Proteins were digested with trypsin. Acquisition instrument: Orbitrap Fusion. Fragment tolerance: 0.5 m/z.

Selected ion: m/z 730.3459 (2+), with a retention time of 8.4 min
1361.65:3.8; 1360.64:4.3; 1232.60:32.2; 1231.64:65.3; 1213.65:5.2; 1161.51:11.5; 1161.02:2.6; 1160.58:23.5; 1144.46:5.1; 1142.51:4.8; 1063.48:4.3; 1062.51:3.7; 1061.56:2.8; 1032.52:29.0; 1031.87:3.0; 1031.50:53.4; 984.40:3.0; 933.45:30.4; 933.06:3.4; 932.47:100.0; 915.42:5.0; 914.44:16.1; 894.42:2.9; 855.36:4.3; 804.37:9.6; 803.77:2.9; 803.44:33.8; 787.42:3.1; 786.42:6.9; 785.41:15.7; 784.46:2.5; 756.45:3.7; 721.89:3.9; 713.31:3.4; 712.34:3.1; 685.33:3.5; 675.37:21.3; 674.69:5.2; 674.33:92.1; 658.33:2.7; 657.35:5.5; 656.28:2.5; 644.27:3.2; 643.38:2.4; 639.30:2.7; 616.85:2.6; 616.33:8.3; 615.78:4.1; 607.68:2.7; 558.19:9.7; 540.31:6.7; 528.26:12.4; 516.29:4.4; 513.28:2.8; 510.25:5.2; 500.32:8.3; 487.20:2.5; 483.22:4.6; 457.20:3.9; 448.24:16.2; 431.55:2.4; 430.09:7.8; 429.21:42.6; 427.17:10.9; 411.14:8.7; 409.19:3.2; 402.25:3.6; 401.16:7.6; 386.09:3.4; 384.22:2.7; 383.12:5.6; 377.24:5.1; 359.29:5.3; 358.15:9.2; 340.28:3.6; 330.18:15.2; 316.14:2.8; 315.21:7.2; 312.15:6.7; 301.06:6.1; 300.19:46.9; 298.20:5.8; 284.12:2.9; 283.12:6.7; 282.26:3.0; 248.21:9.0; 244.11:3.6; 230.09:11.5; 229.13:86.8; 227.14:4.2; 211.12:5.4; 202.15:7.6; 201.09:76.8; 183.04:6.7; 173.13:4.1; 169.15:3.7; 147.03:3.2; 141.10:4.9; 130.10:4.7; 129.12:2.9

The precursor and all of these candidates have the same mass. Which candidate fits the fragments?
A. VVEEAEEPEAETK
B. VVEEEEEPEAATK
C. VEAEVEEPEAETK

Option C. The b and y ions that match come to 13 for A, 5 for B and 20 for C.

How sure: very strong, 99%
Explained peaks: [(129.12, "y1-18"), (130.10, "y1-17"), (147.03, "y1"), (201.09, "a2"), (211.12, "b2-18"), (229.13, "b2"), (248.21, "y2"), (300.19, "b3"), (377.24, "y3"), (401.16, "a4"), (411.14, "b4-18"), (429.21, "b4"), (430.09, "b4 13C"), (448.24, "y4"), (500.32, "a5"), (510.25, "b5-18"), (516.29, "y9^2"), (528.26, "b5"), (616.33, "y11^2"), (639.30, "b6-18"), (656.28, "y6-18"), (674.33, "y6"), (785.41, "y7-18"), (803.44, "y7"), (914.44, "y8-18"), (932.47, "y8"), (1031.50, "y9"), (1142.51, "y10-18"), (1160.58, "y10"), (1213.65, "y11-18"), (1231.64, "y11"), (1232.60, "y11 13C"), (1360.64, "y12"), (1361.65, "y12 13C")]